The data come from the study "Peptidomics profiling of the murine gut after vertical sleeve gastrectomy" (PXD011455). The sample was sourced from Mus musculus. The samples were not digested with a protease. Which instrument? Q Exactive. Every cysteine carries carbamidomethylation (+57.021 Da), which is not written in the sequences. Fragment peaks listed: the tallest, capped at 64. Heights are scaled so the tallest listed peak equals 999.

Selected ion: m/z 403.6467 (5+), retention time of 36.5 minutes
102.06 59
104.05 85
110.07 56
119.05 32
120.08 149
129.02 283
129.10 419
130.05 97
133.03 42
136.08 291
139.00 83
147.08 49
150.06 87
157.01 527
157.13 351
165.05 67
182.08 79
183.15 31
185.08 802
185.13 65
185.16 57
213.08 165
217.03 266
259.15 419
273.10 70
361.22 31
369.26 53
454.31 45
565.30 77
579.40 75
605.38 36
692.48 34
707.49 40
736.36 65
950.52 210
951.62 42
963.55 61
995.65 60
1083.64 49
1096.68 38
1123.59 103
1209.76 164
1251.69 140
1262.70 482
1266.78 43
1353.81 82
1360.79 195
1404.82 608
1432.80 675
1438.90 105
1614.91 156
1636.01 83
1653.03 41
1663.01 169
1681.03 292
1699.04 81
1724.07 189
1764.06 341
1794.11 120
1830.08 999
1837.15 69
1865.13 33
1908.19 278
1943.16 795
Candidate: ALIRVPLKKMKSIRETM [probable]
Mods: none; Formula: C89H164N26O22S2; Theoretical neutral mass: 2013.1955 Da; Precursor error: +0.8 ppm; Matched intensity: 25%; Bonds covered: 7 of 16; Protein match: Gastricsin (Pgc, Q9D7R7); Taxon: Mus musculus; Observed mass: 2013.197 Da
Peak annotations:
imm(E)	102.06
imm(M)	104.05
y1	150.06
a2	157.13
b2	185.13
internal-IRV	369.26
b4	454.31
y6	736.36
y9	1123.59
y10	1251.69
y15	1830.08
a16	1837.15
b16	1865.13
y16	1943.16
Probably mixed in: VFRRYVEVGRVAY, 4+, precursor 404.23. Ions: y1 182.08, y5 565.30, b7 950.52, b10 1262.70, b12 1432.80